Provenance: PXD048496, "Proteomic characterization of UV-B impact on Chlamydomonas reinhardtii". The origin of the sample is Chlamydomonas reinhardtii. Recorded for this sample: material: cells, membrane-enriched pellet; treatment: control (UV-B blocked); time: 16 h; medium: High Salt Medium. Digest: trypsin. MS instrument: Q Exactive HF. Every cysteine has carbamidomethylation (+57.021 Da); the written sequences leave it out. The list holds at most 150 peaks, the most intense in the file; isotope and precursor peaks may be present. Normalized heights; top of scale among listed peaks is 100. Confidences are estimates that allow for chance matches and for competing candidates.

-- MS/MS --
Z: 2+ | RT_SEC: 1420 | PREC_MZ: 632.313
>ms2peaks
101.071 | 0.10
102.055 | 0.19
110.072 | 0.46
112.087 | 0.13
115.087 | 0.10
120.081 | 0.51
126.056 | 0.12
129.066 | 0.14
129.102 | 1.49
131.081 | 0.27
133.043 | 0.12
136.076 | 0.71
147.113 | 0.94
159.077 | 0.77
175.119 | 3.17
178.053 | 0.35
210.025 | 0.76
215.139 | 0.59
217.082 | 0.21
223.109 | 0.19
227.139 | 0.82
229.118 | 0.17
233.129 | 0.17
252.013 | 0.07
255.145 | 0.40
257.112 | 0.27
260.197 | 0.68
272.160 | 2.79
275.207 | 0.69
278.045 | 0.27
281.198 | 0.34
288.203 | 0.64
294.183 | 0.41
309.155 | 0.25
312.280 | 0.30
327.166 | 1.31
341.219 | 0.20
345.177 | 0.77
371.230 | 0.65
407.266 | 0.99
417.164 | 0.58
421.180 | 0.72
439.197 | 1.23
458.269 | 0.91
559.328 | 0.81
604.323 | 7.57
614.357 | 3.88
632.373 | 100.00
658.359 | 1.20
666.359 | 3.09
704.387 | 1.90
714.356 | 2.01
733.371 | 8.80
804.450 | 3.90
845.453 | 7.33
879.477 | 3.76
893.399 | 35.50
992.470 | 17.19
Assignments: 175.119 [y1+ +R], 288.203 [y2+ +L], 604.323 [y5+ +GCV], 733.371 [y6+ +E], 893.399 [y7+ +C], 992.470 [y8+ +V], 159.077 [b2+ +SA], 272.160 [b3+ +L], 371.230 [b4+ +V], 131.081 [a2+], 102.055 [immonium E], 112.087 [immonium R-NH3], 133.043 [immonium C(cam)]
Best match: SALVCEGCVLR (confidence 99%)
Mods: only the fixed ones
Chemical formula: C51H90N16O17S2
Matched intensity: 35%
Cleavages seen: 7 of 10
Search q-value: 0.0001
Precursor neutral mass: 1262.611 Da
Order not fixed by the main ion series: S1-A2, G7-V9